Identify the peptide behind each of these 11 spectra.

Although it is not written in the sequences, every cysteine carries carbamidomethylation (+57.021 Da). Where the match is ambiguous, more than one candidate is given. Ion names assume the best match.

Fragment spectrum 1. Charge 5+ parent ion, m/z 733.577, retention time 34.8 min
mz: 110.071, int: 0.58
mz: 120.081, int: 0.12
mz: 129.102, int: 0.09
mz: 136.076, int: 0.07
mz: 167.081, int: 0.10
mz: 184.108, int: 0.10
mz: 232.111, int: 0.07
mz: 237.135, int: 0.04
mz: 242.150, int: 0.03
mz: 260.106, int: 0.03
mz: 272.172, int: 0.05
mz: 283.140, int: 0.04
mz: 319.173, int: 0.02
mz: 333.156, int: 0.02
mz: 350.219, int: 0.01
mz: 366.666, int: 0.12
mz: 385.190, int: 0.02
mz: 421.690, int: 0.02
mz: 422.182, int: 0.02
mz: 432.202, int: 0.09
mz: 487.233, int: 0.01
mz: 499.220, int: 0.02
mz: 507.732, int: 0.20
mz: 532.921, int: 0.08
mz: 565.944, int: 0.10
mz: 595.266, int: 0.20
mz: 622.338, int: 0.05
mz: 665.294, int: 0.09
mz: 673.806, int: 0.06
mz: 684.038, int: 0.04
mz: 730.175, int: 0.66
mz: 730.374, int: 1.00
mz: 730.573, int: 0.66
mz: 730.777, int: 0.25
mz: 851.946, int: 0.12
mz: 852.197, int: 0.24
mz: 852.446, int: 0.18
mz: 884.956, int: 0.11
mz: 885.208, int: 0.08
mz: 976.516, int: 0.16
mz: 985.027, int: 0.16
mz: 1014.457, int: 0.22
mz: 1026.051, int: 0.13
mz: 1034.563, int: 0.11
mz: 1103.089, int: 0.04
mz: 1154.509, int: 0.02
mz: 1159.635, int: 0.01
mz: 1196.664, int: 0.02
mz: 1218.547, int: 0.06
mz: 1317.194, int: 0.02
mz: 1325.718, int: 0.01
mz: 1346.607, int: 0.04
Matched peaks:
m/z 272.172: y2 +PR
m/z 432.202: y3 +C
m/z 595.266: y4 +Y
m/z 366.666: y5²⁺ +H
m/z 1014.457: y8 +PGQ
m/z 507.732: y8²⁺
m/z 1218.547: y10 +GF
m/z 1346.607: y11 +Q
m/z 673.806: y11²⁺
m/z 487.233: y12³⁺ +I
m/z 532.921: y13³⁺ +H
m/z 565.944: y14³⁺ +V
m/z 260.106: b2 +QM
m/z 985.027: b17²⁺
m/z 1034.563: b18²⁺ +V
m/z 1103.089: b19²⁺ +H
m/z 1159.635: b20²⁺ +I
m/z 1325.718: b23²⁺ +QGF
m/z 422.182: y6-NH3²⁺
m/z 499.220: y8-NH3²⁺
m/z 665.294: y11-NH3²⁺
m/z 976.516: b17-NH3²⁺
m/z 1026.051: b18-NH3²⁺
m/z 1317.194: b23-NH3²⁺
m/z 232.111: a2
m/z 730.175: precursor-NH3⁵⁺
m/z 237.135: internal VH
m/z 242.150: internal IQ
m/z 283.140: internal PGQ
m/z 333.156: internal QGF
m/z 350.219: internal VHI
m/z 110.071: immonium H
m/z 120.081: immonium F
m/z 136.076: immonium Y
m/z 730.374: precursor-NH3⁵⁺+i
m/z 730.573: precursor-NH3⁵⁺+2i
m/z 730.777: precursor-NH3⁵⁺+3i
Best candidate: QMGLFNFRPSVRPVPLEVHIQGFPGQHYCPR
Probability correct: 0.90

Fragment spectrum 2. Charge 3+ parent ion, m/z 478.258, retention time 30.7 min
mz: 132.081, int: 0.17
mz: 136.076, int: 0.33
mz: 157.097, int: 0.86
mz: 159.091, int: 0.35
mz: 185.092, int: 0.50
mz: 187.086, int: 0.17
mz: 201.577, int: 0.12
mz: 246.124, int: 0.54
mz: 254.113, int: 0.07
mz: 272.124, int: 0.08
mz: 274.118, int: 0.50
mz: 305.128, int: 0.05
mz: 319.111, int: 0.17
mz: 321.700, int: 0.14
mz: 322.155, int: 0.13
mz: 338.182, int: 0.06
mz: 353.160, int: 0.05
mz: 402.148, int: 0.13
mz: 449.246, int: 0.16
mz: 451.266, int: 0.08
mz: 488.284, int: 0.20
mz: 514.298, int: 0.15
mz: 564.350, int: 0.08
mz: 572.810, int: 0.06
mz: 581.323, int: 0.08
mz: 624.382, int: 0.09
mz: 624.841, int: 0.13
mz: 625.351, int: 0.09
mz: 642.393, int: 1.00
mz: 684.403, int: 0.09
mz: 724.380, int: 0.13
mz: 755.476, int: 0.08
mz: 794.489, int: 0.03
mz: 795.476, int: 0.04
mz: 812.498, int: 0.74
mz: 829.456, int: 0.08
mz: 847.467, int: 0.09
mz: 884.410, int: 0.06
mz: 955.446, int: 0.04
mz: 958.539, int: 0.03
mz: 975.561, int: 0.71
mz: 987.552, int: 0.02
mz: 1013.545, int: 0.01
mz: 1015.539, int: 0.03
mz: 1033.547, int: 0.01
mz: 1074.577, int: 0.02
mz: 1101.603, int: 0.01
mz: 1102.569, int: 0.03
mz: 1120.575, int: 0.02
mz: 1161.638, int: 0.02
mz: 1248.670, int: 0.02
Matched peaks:
m/z 642.393: y5
m/z 321.700: y5²⁺
m/z 755.476: y6 +I
m/z 812.498: y7 +G
m/z 975.561: y8 +Y
m/z 488.284: y8²⁺
m/z 1161.638: y9 +W
m/z 581.323: y9²⁺
m/z 1248.670: y10 +S
m/z 624.841: y10²⁺
m/z 449.246: y11³⁺ +P
m/z 185.092: b2 +SP
m/z 272.124: b3 +S
m/z 624.382: y5-H2O
m/z 794.489: y7-H2O
m/z 795.476: y7-NH3
m/z 958.539: y8-NH3
m/z 572.810: y9-NH3²⁺
m/z 254.113: b3-H2O
m/z 157.097: a2
m/z 246.124: internal SW-CO
m/z 274.118: internal SW
m/z 136.076: immonium Y
m/z 159.091: immonium W
Best candidate: SPSWYGIPRLEK
Probability correct: 0.99

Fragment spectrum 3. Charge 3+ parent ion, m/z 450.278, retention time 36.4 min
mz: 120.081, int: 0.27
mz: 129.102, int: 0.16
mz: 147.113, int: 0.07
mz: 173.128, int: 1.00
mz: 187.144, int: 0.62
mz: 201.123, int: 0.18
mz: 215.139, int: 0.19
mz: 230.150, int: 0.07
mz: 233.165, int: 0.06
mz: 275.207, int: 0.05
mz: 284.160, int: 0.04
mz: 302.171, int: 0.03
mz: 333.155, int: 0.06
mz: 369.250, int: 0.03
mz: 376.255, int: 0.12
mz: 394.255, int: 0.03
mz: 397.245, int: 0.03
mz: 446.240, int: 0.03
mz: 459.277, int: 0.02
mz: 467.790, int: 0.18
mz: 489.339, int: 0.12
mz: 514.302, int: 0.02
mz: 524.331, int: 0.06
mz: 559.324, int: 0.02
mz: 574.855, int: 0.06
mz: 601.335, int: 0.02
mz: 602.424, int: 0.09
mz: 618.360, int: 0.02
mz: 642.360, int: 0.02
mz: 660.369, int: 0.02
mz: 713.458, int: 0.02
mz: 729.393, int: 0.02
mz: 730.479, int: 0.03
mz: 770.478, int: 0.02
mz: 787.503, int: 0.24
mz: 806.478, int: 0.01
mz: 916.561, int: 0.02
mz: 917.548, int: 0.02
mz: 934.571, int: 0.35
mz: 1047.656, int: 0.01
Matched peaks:
m/z 147.113: y1 +K
m/z 275.207: y2 +K
m/z 376.255: y3 +T
m/z 489.339: y4 +L
m/z 602.424: y5 +L
m/z 730.479: y6 +Q
m/z 787.503: y7 +G
m/z 394.255: y7²⁺
m/z 934.571: y8 +F
m/z 467.790: y8²⁺
m/z 1047.656: y9 +L
m/z 524.331: y9²⁺
m/z 574.855: y10²⁺ +T
m/z 201.123: b2 +SL
m/z 302.171: b3 +T
m/z 129.102: y1-H2O
m/z 713.458: y6-NH3
m/z 770.478: y7-NH3
m/z 916.561: y8-H2O
m/z 917.548: y8-NH3
m/z 459.277: y8-NH3²⁺
m/z 284.160: b3-H2O
m/z 397.245: b4-H2O
m/z 601.335: b6-H2O
m/z 729.393: b7-H2O
m/z 173.128: a2
m/z 187.144: internal LT-CO
m/z 215.139: internal LT
m/z 230.150: internal TK
m/z 333.155: internal FGQ
m/z 446.240: internal LFGQ
m/z 120.081: immonium F
Best candidate: SLTLFGQLLTKK
Probability correct: 0.99

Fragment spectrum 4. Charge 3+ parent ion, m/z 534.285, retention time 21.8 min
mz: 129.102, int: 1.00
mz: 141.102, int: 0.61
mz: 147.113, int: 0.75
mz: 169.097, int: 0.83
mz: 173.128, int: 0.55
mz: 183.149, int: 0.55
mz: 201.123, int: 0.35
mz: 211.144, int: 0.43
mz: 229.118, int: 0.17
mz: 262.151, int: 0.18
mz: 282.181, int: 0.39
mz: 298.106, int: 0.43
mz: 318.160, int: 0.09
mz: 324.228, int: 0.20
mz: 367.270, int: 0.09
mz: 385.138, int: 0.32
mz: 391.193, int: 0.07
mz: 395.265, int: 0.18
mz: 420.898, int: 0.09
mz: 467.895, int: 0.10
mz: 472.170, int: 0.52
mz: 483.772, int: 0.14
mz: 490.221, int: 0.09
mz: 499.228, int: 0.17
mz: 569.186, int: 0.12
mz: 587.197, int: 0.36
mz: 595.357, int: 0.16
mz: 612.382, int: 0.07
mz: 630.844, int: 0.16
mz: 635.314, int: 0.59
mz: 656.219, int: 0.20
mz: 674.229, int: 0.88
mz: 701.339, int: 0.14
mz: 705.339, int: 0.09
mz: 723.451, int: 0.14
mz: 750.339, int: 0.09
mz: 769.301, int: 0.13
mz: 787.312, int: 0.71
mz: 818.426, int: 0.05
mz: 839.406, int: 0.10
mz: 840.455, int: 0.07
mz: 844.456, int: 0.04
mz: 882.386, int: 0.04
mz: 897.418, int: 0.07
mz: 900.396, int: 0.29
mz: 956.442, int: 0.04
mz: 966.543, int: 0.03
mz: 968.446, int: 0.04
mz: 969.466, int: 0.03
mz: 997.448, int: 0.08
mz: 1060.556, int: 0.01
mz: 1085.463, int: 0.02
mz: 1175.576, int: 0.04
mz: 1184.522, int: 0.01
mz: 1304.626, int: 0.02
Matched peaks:
m/z 262.151: y2 +SR
m/z 391.193: y3 +E
m/z 635.314: y5 +PF
m/z 318.160: y5²⁺
m/z 750.339: y6 +D
m/z 595.357: b5
m/z 723.451: b6 +K
m/z 966.543: b8 +QD
m/z 483.772: b8²⁺
Best candidate: VRPLEKQDPFESR
Probability correct: 0.90

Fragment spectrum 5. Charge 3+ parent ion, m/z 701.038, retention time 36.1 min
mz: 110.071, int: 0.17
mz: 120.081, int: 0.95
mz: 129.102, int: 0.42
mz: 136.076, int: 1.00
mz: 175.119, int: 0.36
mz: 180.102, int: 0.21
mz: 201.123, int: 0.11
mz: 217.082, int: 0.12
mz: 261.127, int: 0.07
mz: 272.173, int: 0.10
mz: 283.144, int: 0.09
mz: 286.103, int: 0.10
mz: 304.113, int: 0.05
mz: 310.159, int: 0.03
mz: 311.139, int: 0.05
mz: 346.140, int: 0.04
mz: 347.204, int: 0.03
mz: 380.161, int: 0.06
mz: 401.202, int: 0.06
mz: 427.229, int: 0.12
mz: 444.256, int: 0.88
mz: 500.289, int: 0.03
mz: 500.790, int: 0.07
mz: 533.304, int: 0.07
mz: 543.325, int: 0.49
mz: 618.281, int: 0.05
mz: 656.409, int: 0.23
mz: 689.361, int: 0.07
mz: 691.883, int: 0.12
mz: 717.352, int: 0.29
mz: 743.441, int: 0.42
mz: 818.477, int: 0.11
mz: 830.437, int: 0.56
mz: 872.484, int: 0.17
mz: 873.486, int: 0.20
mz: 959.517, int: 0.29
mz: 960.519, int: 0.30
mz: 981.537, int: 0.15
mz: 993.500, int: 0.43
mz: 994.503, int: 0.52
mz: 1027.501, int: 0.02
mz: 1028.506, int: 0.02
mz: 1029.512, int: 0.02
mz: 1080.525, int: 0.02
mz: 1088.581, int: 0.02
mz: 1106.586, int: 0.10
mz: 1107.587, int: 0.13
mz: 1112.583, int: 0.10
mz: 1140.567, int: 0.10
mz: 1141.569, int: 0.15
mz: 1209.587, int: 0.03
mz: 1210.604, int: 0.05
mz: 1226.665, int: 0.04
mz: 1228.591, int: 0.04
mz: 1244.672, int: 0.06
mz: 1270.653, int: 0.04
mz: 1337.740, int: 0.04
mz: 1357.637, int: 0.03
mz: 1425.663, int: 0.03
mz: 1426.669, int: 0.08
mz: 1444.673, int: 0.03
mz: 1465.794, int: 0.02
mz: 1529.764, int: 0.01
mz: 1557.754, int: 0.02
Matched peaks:
m/z 175.119: y1 +R
m/z 533.304: y5
m/z 818.477: y8 +ATL
m/z 981.537: y9 +Y
m/z 1337.740: y12 +DLK
m/z 1465.794: y13 +Q
m/z 994.503: y17²⁺
m/z 261.127: b2 +IM(ox)
m/z 444.256: y4-H2O
m/z 120.081: immonium F
m/z 136.076: immonium Y
Best candidate: IM(ox)FEVQDLKYATLATVSR
Probability correct: 0.90

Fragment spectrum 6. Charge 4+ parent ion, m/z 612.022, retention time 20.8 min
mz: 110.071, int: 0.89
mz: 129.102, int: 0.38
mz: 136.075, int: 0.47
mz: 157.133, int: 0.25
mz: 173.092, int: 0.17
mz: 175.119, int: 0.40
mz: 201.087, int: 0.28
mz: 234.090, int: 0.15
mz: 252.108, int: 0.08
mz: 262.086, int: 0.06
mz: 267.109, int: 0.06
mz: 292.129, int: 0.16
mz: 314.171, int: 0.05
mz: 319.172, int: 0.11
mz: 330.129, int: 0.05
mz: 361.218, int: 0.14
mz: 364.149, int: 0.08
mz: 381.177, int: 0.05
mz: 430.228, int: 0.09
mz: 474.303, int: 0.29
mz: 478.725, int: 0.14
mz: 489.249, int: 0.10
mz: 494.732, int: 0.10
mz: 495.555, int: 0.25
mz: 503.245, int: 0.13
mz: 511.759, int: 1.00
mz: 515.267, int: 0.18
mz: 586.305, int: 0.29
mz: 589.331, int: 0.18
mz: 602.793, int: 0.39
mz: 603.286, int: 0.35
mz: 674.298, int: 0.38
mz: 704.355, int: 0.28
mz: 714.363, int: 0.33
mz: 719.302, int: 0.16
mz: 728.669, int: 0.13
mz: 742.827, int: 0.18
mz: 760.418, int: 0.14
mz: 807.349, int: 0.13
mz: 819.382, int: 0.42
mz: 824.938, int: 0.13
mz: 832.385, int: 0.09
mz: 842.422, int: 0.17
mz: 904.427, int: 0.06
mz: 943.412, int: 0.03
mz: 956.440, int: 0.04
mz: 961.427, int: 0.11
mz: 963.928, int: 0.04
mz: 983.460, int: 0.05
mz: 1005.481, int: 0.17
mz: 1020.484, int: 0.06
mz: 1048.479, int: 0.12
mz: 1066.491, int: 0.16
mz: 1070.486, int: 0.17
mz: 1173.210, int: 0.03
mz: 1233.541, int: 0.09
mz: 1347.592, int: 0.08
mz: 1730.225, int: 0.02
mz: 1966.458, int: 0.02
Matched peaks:
m/z 175.119: y1 +R
m/z 361.218: y3 +SV
m/z 474.303: y4 +L
m/z 589.331: y5 +D
m/z 704.355: y6 +D
m/z 819.382: y7 +D
m/z 956.440: y8 +H
m/z 478.725: y8²⁺
m/z 1070.486: y10 +GG
m/z 1233.541: y11 +Y
m/z 1347.592: y12 +N
m/z 674.298: y12²⁺
m/z 742.827: y13²⁺ +H
m/z 495.555: y13³⁺
m/z 807.349: y14²⁺ +E
m/z 963.928: y17²⁺ +EAI
m/z 728.669: y19³⁺ +KE
m/z 262.086: b2 +CT
m/z 719.302: b6
m/z 832.385: b7 +I
m/z 961.427: b8 +E
m/z 943.412: b8-H2O
m/z 234.090: a2
m/z 173.092: internal EA-CO
m/z 201.087: internal EA
m/z 252.108: internal HN
m/z 267.109: internal EH
m/z 314.171: internal EAI
m/z 330.129: internal EEA
m/z 110.071: immonium H
m/z 136.075: immonium Y
Best candidate: CTKEEAIEHNYGGHDDDLSVR
Probability correct: 0.99

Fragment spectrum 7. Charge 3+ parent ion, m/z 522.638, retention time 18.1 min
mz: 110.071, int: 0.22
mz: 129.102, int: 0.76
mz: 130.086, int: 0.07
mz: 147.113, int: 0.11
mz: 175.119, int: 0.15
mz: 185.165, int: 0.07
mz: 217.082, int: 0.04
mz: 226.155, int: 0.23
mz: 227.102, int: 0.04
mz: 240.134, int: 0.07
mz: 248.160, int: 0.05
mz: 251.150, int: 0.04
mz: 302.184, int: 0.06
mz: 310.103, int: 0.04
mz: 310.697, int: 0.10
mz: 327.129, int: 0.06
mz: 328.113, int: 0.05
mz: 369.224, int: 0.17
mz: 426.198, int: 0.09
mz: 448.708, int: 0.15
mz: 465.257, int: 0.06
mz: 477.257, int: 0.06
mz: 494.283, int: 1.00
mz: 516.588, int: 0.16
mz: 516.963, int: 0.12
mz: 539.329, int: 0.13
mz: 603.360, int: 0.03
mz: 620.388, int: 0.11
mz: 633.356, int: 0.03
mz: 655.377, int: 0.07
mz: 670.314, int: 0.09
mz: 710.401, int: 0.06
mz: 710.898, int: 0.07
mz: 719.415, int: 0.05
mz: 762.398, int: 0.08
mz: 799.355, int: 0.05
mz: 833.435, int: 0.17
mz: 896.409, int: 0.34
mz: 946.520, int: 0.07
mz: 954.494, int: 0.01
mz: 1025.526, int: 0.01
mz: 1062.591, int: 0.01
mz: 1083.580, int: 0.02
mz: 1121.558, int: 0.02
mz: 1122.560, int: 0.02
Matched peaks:
m/z 147.113: y1 +K
m/z 248.160: y2 +T
m/z 633.356: y5 +EKQ
m/z 762.398: y6 +E
m/z 833.435: y7 +A
m/z 946.520: y8 +L
m/z 1083.580: y9 +H
m/z 655.377: y11²⁺ +LL
m/z 620.388: b5
m/z 310.697: b5²⁺
m/z 1062.591: b9
m/z 710.401: b12²⁺ +KQT
m/z 129.102: y1-H2O
m/z 130.086: y1-NH3
m/z 710.898: y12-NH3²⁺
m/z 240.134: b2-NH3
m/z 603.360: b5-NH3
m/z 302.184: b5-NH3²⁺
m/z 516.963: precursor-NH3³⁺
m/z 110.071: immonium H
Best candidate: KQLLHLAEEKQTK
Probability correct: 0.99

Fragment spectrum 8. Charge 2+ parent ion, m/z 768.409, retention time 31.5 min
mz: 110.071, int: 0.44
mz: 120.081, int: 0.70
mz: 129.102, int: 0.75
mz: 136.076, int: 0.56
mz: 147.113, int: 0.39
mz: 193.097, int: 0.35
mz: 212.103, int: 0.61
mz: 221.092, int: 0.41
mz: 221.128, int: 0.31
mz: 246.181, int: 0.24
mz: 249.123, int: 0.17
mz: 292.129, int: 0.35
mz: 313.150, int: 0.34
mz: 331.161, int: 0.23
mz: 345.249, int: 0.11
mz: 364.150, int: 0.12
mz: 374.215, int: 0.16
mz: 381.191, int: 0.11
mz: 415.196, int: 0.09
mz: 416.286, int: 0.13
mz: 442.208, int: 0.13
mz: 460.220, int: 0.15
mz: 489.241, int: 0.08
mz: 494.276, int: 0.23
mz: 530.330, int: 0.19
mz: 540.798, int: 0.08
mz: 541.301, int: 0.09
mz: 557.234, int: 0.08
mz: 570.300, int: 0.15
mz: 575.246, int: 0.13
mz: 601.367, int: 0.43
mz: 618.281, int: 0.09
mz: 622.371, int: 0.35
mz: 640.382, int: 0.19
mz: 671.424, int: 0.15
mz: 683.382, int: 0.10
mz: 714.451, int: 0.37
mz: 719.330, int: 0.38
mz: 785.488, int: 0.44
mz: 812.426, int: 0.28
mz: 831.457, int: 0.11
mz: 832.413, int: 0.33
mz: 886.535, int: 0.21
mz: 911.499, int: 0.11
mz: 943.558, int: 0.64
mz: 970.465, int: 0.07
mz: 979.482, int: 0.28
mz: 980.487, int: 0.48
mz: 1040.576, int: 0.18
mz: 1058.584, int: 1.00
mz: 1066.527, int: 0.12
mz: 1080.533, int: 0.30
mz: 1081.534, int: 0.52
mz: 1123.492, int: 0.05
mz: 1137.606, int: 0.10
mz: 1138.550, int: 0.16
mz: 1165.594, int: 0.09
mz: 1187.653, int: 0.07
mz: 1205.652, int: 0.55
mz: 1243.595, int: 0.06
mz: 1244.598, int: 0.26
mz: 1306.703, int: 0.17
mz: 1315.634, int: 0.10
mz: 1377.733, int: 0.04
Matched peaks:
m/z 147.113: y1 +K
m/z 246.181: y2 +V
m/z 345.249: y3 +V
m/z 416.286: y4 +A
m/z 530.330: y5 +N
m/z 601.367: y6 +A
m/z 714.451: y7 +I
m/z 785.488: y8 +A
m/z 886.535: y9 +T
m/z 943.558: y10 +G
m/z 1058.584: y11 +D
m/z 1205.652: y12 +F
m/z 1306.703: y13 +T
m/z 1377.733: y14 +A
m/z 331.161: b4
m/z 129.102: y1-H2O
m/z 1040.576: y11-H2O
m/z 212.103: b3-H2O
m/z 313.150: b4-H2O
m/z 460.220: b5-H2O
m/z 575.246: b6-H2O
m/z 221.128: internal TF-CO
m/z 249.123: internal TF
m/z 364.150: internal TFD
m/z 120.081: immonium F
Best candidate: GTATFDGTAIANAVVK
Probability correct: 0.99

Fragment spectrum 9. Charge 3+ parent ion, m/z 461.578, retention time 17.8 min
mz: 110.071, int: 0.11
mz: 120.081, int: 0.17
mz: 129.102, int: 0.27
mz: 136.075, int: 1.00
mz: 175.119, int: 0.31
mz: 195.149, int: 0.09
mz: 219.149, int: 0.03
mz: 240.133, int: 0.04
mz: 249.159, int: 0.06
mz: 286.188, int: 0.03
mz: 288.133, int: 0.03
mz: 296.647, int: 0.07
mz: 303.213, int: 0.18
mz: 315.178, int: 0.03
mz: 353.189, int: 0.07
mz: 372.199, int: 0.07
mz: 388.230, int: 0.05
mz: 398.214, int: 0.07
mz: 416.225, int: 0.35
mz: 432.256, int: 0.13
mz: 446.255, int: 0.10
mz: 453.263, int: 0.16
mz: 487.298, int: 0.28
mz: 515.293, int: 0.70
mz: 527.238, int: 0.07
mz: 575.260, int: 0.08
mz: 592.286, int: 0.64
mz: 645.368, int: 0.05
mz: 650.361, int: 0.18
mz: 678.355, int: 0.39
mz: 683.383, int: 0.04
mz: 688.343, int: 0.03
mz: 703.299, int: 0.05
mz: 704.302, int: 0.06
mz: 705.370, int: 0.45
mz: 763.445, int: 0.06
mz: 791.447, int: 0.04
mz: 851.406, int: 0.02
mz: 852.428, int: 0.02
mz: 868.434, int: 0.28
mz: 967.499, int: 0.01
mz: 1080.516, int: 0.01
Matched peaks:
m/z 175.119: y1 +R
m/z 303.213: y2 +K
m/z 432.256: y3 +E
m/z 592.286: y4 +C
m/z 296.647: y4²⁺
m/z 705.370: y5 +L
m/z 353.189: y5²⁺
m/z 868.434: y6 +Y
m/z 967.499: y7 +V
m/z 315.178: b3 +RGT
m/z 416.225: b4 +T
m/z 515.293: b5 +V
m/z 678.355: b6 +Y
m/z 791.447: b7 +L
m/z 1080.516: b9 +CE
m/z 286.188: y2-NH3
m/z 575.260: y4-NH3
m/z 288.133: y4-NH3²⁺
m/z 688.343: y5-NH3
m/z 851.406: y6-NH3
m/z 398.214: b4-H2O
m/z 388.230: a4
m/z 487.298: a5
m/z 650.361: a6
m/z 763.445: a7
m/z 136.075: immonium Y
Best candidate: RGTTVYLCEKR
Probability correct: 0.99

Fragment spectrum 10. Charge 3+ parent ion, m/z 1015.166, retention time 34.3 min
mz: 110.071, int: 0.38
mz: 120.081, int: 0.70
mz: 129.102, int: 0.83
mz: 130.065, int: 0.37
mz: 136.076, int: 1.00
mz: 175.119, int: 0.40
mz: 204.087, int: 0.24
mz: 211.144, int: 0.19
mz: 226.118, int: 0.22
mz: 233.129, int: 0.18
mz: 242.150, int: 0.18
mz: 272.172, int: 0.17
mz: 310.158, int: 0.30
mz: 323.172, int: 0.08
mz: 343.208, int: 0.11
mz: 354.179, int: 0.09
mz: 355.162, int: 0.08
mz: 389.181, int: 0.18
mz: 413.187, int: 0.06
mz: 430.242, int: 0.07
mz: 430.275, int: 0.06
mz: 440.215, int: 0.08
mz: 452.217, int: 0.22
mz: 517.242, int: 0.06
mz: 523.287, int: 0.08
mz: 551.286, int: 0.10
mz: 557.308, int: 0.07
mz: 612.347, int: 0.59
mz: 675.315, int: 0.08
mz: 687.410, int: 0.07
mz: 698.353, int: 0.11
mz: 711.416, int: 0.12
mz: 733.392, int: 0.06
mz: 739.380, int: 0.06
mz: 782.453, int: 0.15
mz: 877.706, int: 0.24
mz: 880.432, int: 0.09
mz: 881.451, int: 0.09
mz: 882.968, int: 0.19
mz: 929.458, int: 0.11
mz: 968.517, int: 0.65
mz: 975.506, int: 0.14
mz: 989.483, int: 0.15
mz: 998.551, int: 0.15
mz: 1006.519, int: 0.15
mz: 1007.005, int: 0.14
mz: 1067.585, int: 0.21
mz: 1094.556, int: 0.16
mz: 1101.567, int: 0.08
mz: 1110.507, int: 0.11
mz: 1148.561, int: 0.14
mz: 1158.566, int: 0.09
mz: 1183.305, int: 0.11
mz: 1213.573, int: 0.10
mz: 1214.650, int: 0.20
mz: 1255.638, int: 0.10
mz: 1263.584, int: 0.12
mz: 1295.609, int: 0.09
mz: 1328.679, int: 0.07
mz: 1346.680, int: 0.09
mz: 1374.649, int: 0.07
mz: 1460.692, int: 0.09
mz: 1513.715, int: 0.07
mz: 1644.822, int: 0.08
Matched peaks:
m/z 175.119: y1 +R
m/z 272.172: y2 +P
m/z 343.208: y3 +A
m/z 612.347: y6 +PTA
m/z 711.416: y7 +V
m/z 782.453: y8 +A
m/z 968.517: y10 +GE
m/z 1067.585: y11 +V
m/z 1214.650: y12 +F
m/z 882.968: y17²⁺
m/z 323.172: internal PPQ
m/z 355.162: internal PQE
m/z 452.217: internal PPQE
m/z 551.286: internal PPQEV
m/z 698.353: internal PPQEVF
m/z 120.081: immonium F
m/z 136.076: immonium Y
Best candidate: MSVYNAVGEGPSSPPQEVFVGEAVPTAAPR
Probability correct: 0.90

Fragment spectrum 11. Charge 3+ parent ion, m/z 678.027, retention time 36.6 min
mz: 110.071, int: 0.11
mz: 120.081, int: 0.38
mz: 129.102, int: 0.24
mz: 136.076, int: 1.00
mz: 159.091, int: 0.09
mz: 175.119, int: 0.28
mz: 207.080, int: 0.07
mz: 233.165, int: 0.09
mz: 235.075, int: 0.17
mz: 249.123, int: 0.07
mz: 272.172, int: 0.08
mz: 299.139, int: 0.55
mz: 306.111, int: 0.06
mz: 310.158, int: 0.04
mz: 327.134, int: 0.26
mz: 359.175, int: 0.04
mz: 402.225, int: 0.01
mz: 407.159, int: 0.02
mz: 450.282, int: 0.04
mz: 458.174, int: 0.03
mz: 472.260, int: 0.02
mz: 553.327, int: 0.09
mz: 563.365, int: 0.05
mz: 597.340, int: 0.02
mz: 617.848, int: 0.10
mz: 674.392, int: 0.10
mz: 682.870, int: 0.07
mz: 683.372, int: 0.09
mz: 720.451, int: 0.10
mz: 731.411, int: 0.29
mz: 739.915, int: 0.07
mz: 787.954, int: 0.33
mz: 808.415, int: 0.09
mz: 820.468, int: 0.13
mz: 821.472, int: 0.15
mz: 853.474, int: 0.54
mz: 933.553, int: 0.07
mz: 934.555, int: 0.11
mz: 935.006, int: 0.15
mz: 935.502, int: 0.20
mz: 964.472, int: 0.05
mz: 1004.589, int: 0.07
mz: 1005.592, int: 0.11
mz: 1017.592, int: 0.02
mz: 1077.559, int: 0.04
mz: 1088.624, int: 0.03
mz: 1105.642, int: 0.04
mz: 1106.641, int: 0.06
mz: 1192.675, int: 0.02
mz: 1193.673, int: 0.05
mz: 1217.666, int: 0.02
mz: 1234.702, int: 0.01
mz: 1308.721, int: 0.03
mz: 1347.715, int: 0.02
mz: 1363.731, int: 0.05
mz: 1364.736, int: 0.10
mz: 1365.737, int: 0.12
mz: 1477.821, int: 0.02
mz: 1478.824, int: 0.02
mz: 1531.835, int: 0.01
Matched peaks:
m/z 175.119: y1 +R
m/z 720.451: y5
m/z 1105.642: y9
m/z 553.327: y9²⁺
m/z 617.848: y10²⁺ +E
m/z 674.392: y11²⁺ +I
m/z 731.411: y12²⁺ +N
m/z 787.954: y13²⁺ +L
m/z 853.474: y14²⁺ +M
m/z 935.006: y15²⁺ +Y
m/z 327.134: b2 +YY
m/z 458.174: b3 +M
m/z 1017.592: y8-NH3
m/z 1088.624: y9-NH3
m/z 1217.666: y10-NH3
m/z 299.139: a2
m/z 359.175: internal MLN
m/z 472.260: internal MLNI
m/z 136.076: immonium Y
m/z 935.502: y15²⁺+i
Best candidate: YYMLNIEAAKDLLYRR
Probability correct: 0.99

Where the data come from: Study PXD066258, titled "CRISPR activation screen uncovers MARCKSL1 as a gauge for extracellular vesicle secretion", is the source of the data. Sample source (organism): Homo sapiens. TurboID streptavidin pull-down gel bands; reduction, alkylation, in-gel trypsin digestion. Protease: trypsin. The fragmentation method was HCD.